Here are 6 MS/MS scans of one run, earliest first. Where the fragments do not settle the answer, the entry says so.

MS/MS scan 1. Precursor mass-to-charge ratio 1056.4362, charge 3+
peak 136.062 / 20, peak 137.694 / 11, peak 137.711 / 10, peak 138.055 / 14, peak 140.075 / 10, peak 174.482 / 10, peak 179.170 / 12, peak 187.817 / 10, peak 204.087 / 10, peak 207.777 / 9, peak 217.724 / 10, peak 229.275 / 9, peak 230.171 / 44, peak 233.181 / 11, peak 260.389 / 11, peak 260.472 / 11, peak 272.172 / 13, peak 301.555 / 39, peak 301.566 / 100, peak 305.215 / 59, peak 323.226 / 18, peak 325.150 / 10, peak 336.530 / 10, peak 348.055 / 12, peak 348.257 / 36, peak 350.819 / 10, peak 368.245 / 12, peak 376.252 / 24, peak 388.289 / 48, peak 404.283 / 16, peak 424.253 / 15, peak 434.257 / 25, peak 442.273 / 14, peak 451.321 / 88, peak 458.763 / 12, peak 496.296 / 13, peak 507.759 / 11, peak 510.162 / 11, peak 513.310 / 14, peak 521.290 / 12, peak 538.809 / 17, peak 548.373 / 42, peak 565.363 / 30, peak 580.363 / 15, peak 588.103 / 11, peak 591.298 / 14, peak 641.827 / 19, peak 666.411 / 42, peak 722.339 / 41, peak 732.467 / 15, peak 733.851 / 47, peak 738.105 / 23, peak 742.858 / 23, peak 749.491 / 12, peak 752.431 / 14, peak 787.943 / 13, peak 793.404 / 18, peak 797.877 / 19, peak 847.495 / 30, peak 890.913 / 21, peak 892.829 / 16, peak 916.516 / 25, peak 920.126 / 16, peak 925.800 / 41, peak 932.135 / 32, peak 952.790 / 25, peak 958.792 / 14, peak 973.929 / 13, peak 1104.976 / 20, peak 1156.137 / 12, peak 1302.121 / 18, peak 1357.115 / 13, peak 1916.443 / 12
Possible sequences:
#1 [TMTpro]-ASLRDS[Phospho]GHGDS[Phospho]DQADS[Phospho]DQDTNK[TMTpro] (medium)
#2 [TMTpro]-ASLRDS[Phospho]GHGDSDQADS[Phospho]DQDT[Phospho]NK[TMTpro] (very low)
Marked peaks, assuming the first: 305.215 (whole tag), 348.257 (a1), 376.252 (b1), 424.253 (b5^2), 451.321 (y1), 458.763 (b6-98^2), 548.373 (a3), 565.363 (y2), 641.827 (b10-98^2), 666.411 (y3), 732.467 (b4), 847.495 (b5), 916.516 (b6-98)

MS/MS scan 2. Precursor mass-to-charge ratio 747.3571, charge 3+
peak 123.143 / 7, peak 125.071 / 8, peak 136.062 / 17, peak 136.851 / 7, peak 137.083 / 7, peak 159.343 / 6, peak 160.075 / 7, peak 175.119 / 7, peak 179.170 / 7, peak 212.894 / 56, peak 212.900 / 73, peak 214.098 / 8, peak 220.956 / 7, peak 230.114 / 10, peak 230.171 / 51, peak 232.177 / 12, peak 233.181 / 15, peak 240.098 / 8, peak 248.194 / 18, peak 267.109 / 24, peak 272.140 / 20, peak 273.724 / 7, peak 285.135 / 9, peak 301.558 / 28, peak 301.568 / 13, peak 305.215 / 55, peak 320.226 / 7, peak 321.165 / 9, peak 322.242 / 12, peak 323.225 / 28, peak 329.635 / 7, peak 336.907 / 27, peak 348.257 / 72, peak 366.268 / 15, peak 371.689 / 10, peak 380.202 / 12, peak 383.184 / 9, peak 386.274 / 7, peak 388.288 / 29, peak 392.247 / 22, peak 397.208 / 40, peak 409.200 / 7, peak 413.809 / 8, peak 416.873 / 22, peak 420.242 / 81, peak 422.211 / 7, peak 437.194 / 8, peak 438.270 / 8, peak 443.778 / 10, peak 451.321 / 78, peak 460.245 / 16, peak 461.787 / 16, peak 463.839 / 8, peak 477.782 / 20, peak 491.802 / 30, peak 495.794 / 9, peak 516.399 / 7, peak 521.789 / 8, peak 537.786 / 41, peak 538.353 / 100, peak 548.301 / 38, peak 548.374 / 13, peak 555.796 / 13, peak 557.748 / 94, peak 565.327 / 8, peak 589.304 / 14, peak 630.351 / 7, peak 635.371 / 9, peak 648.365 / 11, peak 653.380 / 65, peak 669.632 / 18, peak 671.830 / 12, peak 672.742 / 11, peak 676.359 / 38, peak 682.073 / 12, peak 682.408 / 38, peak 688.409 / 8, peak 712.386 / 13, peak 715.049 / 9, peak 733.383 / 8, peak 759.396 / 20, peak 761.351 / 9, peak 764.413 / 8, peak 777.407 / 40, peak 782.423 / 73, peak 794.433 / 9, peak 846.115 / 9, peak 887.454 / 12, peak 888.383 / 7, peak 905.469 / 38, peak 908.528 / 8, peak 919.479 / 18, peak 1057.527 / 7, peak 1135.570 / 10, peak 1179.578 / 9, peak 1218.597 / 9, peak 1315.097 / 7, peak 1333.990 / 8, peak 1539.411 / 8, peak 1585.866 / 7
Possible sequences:
#1 [TMTpro]-DQQTQTS[Phospho]FHEDSK[TMTpro] with an M+1 precursor (fairly high)
#2 [TMTpro]-DQQTQT[Phospho]SFHEDSK[TMTpro] with an M+1 precursor (very low)
Marked peaks, assuming the first: 305.215 (whole tag), 392.247 (a1), 420.242 (b1), 451.321 (y1), 460.245 (y5^2), 538.353 (y2), 548.301 (b2), 635.371 (y3-18), 648.365 (a3), 653.380 (y3), 676.359 (b3), 759.396 (b4-18), 764.413 (y4-18), 777.407 (b4), 782.423 (y4), 887.454 (b5-18), 905.469 (b5), 919.479 (y5), 1135.570 (y7-98)

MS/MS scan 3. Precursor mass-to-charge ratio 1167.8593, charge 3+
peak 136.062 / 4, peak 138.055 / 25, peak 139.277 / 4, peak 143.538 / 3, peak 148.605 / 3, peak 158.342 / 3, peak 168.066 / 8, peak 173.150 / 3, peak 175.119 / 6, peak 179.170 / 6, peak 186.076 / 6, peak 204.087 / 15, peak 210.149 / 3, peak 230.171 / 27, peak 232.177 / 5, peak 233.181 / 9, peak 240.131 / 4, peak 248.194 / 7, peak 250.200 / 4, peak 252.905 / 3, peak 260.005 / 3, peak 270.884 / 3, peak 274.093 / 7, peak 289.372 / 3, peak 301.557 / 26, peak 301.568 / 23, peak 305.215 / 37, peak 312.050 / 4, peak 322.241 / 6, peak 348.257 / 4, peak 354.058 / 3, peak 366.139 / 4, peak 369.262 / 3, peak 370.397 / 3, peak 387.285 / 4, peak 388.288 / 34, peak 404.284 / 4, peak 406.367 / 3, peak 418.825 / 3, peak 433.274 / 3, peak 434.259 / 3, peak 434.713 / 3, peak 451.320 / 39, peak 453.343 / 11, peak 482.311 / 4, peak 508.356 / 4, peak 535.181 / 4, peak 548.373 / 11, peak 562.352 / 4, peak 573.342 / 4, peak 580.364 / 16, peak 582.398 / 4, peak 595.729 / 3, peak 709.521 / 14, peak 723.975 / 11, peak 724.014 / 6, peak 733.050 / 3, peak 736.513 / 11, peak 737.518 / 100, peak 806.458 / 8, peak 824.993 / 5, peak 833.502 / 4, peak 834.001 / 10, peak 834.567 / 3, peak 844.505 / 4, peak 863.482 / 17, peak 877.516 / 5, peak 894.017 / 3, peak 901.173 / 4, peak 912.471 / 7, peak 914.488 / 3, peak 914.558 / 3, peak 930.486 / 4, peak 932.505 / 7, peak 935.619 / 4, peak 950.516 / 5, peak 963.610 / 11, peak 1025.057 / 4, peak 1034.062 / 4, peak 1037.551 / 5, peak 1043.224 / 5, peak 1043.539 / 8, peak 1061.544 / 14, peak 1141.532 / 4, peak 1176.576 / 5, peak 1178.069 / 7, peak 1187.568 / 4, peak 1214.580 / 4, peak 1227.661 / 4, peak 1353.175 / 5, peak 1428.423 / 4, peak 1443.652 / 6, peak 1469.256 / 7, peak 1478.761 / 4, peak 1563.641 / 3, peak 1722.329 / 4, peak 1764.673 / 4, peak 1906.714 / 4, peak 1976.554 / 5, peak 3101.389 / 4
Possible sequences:
#1 [TMTpro]-K[TMTpro]PES[Phospho]SK[TMTpro]DS[Phospho]S[Phospho]EDES[Phospho]GPEEK[TMTpro] (low)
#2 [TMTpro]-K[TMTpro]PESS[Phospho]K[TMTpro]DS[Phospho]S[Phospho]EDES[Phospho]GPEEK[TMTpro] (low)
Marked peaks, assuming the first: 305.215 (whole tag), 369.262 (b1^2), 451.320 (y1), 482.311 (b3^2), 562.352 (y2-18), 580.364 (y2), 709.521 (a1), 737.518 (b1), 806.458 (y4), 834.001 (b7-98^2), 834.567 (b2), 863.482 (y5), 932.505 (y6-98), 935.619 (a3), 963.610 (b3), 1061.544 (y7-98), 1176.576 (y8-98), 1187.568 (b12-98^2)

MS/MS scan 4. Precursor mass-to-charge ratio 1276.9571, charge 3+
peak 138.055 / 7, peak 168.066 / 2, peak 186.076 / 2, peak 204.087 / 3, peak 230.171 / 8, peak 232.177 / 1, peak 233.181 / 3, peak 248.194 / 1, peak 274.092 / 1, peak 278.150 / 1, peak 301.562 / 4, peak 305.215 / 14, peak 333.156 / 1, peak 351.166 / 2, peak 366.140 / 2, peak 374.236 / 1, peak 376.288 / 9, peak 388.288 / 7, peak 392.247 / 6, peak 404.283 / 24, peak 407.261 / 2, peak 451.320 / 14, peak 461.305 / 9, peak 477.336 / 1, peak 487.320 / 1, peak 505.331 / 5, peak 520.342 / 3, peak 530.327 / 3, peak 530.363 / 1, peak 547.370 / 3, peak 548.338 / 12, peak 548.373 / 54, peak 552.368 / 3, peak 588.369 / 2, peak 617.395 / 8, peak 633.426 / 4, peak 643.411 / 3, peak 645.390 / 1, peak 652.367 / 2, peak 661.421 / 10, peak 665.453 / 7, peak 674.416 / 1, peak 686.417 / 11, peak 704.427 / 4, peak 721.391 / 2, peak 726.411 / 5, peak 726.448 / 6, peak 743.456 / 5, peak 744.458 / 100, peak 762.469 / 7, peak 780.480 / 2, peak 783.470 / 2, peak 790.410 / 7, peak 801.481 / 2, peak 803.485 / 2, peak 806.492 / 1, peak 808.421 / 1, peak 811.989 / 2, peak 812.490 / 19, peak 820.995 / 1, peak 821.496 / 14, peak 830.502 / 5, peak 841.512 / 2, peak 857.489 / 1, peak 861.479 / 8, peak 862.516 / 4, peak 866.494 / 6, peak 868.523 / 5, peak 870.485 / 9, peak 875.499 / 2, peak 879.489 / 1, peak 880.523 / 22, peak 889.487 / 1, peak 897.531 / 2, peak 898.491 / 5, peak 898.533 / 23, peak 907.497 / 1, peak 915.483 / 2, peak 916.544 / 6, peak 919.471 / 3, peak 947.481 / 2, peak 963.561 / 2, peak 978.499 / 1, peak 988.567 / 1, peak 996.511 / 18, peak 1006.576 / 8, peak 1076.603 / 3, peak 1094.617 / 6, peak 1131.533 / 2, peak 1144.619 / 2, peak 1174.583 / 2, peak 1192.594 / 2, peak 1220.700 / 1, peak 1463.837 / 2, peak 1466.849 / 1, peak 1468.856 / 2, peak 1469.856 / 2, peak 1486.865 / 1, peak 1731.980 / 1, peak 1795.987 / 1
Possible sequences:
#1 [+304.2071]-SRSSEHSSIRTLC[+58.0055]SM[+15.9949]HHLAPGGS[+79.9663]APPSPLLTR with an M+1 precursor (very low)
#2 [+304.2071]-SRS[+79.9663]SEHSSIRTLC[+58.0055]SM[+15.9949]HHLAPGGSAPPSPLLTR with an M+1 precursor (very low)
#3 [+304.2071]-SRSSEHSSIRTLC[+58.0055]S[+79.9663]M[+15.9949]HHLAPGGSAPPSPLLTR with an M+1 precursor (very low)
#4 [+304.2071]-SRSSEHSS[+79.9663]IRTLC[+58.0055]SM[+15.9949]HHLAPGGSAPPSPLLTR with an M+1 precursor (very low)
Marked peaks, assuming the first: 305.215 (whole tag), 392.247 (b1), 548.338 (b2), 686.417 (y6), 783.470 (y7), 862.516 (y8-18), 880.523 (y8), 947.481 (b14^2)

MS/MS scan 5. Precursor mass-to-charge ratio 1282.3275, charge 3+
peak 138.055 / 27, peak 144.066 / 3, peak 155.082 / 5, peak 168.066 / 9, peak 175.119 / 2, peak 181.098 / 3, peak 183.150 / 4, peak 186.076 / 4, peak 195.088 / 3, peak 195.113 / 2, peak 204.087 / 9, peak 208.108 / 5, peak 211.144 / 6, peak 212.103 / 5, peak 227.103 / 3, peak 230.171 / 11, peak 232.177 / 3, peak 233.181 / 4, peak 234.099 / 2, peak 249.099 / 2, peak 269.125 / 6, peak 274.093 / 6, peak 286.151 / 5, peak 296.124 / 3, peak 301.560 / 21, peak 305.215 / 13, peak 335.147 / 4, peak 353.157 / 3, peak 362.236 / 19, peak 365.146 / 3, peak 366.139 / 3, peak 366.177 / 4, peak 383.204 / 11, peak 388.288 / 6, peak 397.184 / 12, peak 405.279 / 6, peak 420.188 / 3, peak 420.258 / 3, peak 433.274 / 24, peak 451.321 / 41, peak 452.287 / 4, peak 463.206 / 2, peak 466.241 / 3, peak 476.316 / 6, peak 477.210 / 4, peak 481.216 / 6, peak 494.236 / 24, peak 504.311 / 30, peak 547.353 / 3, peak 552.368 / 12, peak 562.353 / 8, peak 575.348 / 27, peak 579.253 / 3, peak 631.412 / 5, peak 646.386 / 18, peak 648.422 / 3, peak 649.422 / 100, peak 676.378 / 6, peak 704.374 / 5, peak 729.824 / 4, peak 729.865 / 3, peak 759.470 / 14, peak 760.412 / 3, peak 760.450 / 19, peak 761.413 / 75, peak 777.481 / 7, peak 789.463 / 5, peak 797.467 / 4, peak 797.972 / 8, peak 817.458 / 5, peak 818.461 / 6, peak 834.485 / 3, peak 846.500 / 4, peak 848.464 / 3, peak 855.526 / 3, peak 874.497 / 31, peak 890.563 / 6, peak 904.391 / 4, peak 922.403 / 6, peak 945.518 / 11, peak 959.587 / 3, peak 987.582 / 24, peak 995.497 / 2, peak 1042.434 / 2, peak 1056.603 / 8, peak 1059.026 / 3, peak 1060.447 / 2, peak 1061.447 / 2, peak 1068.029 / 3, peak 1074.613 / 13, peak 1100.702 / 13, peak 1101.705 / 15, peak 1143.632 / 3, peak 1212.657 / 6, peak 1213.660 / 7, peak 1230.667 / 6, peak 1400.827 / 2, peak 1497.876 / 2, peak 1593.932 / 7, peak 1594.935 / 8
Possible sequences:
#1 [TMTpro]-GAAAADLLSSS[Phospho]PESQHGGTQPPGGGQPLLQPTK[TMTpro] with an M+2 precursor (medium)
#2 [TMTpro]-GAAAADLLSSSPESQHGGT[Phospho]QPPGGGQPLLQPTK[TMTpro] with an M+2 precursor (very low)
#3 [TMTpro]-GAAAADLLSSSPES[Phospho]QHGGTQPPGGGQPLLQPTK[TMTpro] with an M+2 precursor (very low)
#4 [TMTpro]-GAAAADLLSS[Phospho]SPESQHGGTQPPGGGQPLLQPTK[TMTpro] with an M+2 precursor (very low)
Marked peaks, assuming the first: 155.082 (int PG), 183.150 (int PL-28), 195.088 (int HG), 195.113 (int PP), 211.144 (int PL), 212.103 (int PGG), 227.103 (int PE), 269.125 (int PGGG), 305.215 (whole tag), 335.147 (int SQH-18), 353.157 (int SQH), 362.236 (b1), 366.177 (int PPGGG), 397.184 (int PGGGQ), 405.279 (a2), 433.274 (b2), 451.321 (y1), 452.287 (int QPLL), 476.316 (a3), 494.236 (int PPGGGQ), 504.311 (b3), 547.353 (a4), 552.368 (y2), 575.348 (b4), 579.253 (int PESQH), 631.412 (y3-18), 646.386 (b5), 649.422 (y3), 759.470 (y4-18), 760.450 (y4-17), 761.413 (b6), 777.481 (y4), 797.467 (y13^2), 797.972 (y13^2 iso1), 846.500 (a7), 874.497 (b7), 890.563 (y5), 959.587 (a8), 987.582 (b8), 1056.603 (b9-18), 1074.613 (b9), 1100.702 (y7), 1101.705 (y7 iso1), 1143.632 (b10-18), 1230.667 (b11-98), 1593.932 (y13), 1594.935 (y13 iso1)

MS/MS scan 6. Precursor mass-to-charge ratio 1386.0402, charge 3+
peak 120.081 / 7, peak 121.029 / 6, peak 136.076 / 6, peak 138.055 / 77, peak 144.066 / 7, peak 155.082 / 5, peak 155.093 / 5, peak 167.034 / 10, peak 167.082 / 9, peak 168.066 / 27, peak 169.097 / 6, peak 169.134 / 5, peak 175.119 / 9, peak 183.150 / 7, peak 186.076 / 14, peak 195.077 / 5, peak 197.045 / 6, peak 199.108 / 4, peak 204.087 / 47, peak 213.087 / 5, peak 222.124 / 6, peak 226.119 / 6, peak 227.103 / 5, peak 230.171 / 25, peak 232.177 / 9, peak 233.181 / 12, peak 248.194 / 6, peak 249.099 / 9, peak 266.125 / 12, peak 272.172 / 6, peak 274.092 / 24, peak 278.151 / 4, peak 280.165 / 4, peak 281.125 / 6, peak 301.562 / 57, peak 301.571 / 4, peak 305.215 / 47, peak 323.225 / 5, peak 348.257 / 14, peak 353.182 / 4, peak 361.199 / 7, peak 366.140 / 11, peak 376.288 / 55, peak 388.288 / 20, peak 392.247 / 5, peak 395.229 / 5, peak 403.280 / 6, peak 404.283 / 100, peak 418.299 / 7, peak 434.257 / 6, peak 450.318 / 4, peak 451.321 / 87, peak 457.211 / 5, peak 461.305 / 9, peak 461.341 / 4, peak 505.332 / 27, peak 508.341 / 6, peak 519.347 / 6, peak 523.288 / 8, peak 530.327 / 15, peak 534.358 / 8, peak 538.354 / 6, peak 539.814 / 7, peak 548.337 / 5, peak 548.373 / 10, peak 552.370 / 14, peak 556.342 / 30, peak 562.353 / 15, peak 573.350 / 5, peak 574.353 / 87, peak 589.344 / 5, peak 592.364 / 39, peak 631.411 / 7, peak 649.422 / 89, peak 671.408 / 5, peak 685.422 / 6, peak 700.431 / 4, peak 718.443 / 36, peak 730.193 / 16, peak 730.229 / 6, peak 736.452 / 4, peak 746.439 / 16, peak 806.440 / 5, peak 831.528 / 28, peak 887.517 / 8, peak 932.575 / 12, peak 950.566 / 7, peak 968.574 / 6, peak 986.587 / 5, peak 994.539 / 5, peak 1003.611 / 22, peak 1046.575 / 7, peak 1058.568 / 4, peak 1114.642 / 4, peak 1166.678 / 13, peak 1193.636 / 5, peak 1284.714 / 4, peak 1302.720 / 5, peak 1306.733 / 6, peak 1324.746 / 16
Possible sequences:
#1 [TMTpro]-VTSPPTVQSTISSS[Phospho]PIHQLSSTIGTYATLS[Phospho]PTK[TMTpro] with an M+1 precursor (very low)
#2 [TMTpro]-VTSPPTVQSTISSSPIHQLS[Phospho]STIGTYATLS[Phospho]PTK[TMTpro] with an M+1 precursor (very low)
#3 [TMTpro]-VTSPPTVQSTISSSPIHQLSS[Phospho]TIGTYATLS[Phospho]PTK[TMTpro] with an M+1 precursor (very low)
#4 [TMTpro]-VTSPPTVQSTISSSPIHQLSST[Phospho]IGTYATLS[Phospho]PTK[TMTpro] with an M+1 precursor (very low)
Marked peaks, assuming the first: 136.076 (immonium Y), 199.108 (int PT), 266.125 (int HQ), 305.215 (whole tag), 376.288 (a1), 395.229 (int PPTV), 404.283 (b1), 451.321 (y1), 505.332 (b2), 523.288 (int PPTVQ), 534.358 (y2-18), 552.370 (y2), 574.353 (b3-18), 589.344 (int PIHQL), 592.364 (b3), 631.411 (y3-18), 649.422 (y3), 671.408 (b4-18), 718.443 (y4-98), 831.528 (y5-98), 887.517 (b6), 932.575 (y6-98), 968.574 (b7-18), 986.587 (b7), 1003.611 (y7-98), 1114.642 (b8), 1166.678 (y8-98), 1284.714 (b10-18), 1302.720 (b10), 1324.746 (y10-98)

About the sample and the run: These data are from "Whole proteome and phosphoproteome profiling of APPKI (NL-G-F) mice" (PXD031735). Material from Mus musculus was analysed. Sample details: material: brain. The digesting enzyme was trypsin. Recorded with HCD fragmentation (instrument: Q Exactive HF).